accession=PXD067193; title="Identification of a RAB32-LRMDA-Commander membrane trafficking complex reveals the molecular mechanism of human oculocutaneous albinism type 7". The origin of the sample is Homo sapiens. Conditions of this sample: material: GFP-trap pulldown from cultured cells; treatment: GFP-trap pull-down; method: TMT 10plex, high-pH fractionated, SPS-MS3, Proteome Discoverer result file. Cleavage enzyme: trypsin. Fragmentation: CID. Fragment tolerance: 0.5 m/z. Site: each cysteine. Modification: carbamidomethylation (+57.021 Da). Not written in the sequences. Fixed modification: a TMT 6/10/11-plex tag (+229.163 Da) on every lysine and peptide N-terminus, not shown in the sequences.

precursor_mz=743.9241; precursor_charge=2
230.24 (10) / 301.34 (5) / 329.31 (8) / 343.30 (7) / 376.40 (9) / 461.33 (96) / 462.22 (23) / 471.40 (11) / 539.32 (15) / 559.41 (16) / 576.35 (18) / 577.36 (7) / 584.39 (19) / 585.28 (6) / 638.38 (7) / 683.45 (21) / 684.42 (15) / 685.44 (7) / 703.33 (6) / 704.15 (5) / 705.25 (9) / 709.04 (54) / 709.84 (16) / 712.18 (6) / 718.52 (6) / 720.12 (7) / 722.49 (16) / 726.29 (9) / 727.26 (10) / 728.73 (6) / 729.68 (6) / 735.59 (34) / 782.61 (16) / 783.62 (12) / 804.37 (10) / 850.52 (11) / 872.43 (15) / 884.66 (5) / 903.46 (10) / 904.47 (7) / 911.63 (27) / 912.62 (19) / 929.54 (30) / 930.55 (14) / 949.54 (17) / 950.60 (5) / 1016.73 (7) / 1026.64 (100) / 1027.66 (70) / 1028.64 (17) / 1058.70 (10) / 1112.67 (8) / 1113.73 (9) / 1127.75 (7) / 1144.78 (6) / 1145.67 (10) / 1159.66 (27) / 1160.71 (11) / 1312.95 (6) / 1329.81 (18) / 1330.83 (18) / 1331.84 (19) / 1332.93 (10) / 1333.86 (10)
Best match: LQLVVEN(deam)SAQR (secure, 98%)
Modified residues: deamidation on N7; Theoretical neutral mass: 1485.8354 Da; Error: -1.2 ppm; Bond coverage: 9 of 10; Organism: Homo sapiens; Stretches of unproven order: A9-Q10
Labelled peaks:
461.33,y4
576.35,y5
705.25,y6
804.37,y7
903.46,y8
1016.73,y9
1144.78,y10
343.30,b1
471.40,b2
584.39,b3
683.45,b4
782.61,b5
911.63,b6
1026.64,b7
1113.73,b8
1312.95,b10
1127.75,y10-NH3
462.22,y4 13C
577.36,y5 13C
585.28,b3 13C
904.47,y8 13C
912.62,b6 13C
1027.66,b7 13C